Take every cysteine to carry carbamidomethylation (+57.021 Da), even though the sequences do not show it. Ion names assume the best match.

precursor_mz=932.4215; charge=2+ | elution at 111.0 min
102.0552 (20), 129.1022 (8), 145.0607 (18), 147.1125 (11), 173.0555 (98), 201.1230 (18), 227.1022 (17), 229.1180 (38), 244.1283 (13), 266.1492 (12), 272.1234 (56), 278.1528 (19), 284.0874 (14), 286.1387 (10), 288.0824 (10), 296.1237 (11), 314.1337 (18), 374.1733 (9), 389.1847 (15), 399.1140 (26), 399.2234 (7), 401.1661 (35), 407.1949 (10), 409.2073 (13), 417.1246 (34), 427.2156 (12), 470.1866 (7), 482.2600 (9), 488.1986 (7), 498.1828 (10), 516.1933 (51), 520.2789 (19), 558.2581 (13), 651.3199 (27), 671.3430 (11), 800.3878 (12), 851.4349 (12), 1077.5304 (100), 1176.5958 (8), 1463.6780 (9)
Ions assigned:
102.0552: imm E
129.1022: y1-H2O
145.0607: a1
147.1125: y1
173.0555: b1
201.1230: internal SI
227.1022: internal PE
229.1180: internal VE
244.1283: a2
272.1234: b2
278.1528: y2
286.1387: internal VEG
288.0824: internal GDD
296.1237: internal PES-H2O
314.1337: internal PES
374.1733: internal MLE
389.1847: y3-H2O
401.1661: b3
407.1949: y3
417.1246: internal EGDD
427.2156: internal PESI
520.2789: y4
558.2581: internal PESIM
651.3199: y5
671.3430: internal PESIML
851.4349: y7
1077.5304: y9
1176.5958: y10
1463.6780: y13
Peptide: (carb)-EVEGDDVPESIMLEMK, 0.98
Modifications: carbamylation on the N-terminus; Chemical formula: C77H126N18O31S2; Monoisotopic mass: 1862.8278 Da; Precursor error: +0.4 ppm; Bond coverage: 11 of 15; Protein: Heterogeneous nuclear ribonucleoprotein U-like protein 2 (HNRNPUL2, Q1KMD3); Neutral mass: 1862.828 Da; Order not shown by the fragments: G4-D6, P8-E9, S10-I11

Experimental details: The sample analysed here came from Homo sapiens. The sample: material: T lymphocyte nuclei; extract: TiO2 phosphopeptide enrichment; silac mix: resting vs IL-2 stimulated 5 min. The proteins had been digested by trypsin. Fragmentation used: HCD.